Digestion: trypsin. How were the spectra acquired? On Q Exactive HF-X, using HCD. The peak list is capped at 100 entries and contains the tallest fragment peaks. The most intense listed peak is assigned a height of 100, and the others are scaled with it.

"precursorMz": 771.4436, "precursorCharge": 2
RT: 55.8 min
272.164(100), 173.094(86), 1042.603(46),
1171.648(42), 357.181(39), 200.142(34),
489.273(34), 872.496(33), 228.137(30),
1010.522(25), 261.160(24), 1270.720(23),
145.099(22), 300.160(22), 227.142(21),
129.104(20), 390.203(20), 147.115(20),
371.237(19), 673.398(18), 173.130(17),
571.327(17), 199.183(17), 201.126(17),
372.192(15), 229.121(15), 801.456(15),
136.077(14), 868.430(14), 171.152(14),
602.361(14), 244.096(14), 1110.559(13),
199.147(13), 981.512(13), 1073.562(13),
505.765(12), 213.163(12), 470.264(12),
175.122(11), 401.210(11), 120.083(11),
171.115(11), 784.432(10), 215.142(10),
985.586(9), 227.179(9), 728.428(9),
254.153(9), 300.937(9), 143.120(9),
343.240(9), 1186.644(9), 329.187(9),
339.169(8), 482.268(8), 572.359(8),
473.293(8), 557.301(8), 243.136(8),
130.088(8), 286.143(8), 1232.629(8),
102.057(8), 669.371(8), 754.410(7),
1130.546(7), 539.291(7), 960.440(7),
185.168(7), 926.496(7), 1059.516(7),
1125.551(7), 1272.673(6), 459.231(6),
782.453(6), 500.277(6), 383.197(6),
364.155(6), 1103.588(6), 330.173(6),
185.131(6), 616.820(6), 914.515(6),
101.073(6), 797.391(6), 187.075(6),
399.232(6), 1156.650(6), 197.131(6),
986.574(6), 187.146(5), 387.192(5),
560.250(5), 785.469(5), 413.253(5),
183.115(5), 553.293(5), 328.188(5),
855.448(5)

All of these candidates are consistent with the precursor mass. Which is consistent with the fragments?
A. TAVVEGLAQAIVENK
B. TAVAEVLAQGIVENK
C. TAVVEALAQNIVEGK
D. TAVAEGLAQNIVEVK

A: TAVVEGLAQAIVENK. Matched b and y ions by option: 16 for A, 8 for B, 7 for C and 4 for D.

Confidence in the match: 99%
Explained peaks: y1 147.115, y2 261.160, y3 390.203, y4 489.273, y5 602.361, y6 673.398, y7 801.456, y8 872.496, y9 985.586, y10 1042.603, y11 1171.648, y12 1270.720, b2 173.094, b3 272.164, b4 371.237, b5 500.277, b6 557.301, y1-H2O 129.104, y1-NH3 130.088, y3-H2O 372.192, y7-NH3 784.432, b3-H2O 254.153, b5-H2O 482.268, b6-H2O 539.291, a2 145.099, a4 343.240, internal-AV-CO 143.120, internal-AV 171.115, internal-VV-CO 171.152, internal-LA 185.131, internal-IV-CO 185.168, internal-EG 187.075, internal-VV 199.147, internal-VE-CO 201.126, internal-IV 213.163, internal-VE 229.121, internal-EN 244.096, internal-VEG 286.143, internal-EGL 300.160, internal-AVVE 399.232, Q immonium 101.073, E immonium 102.057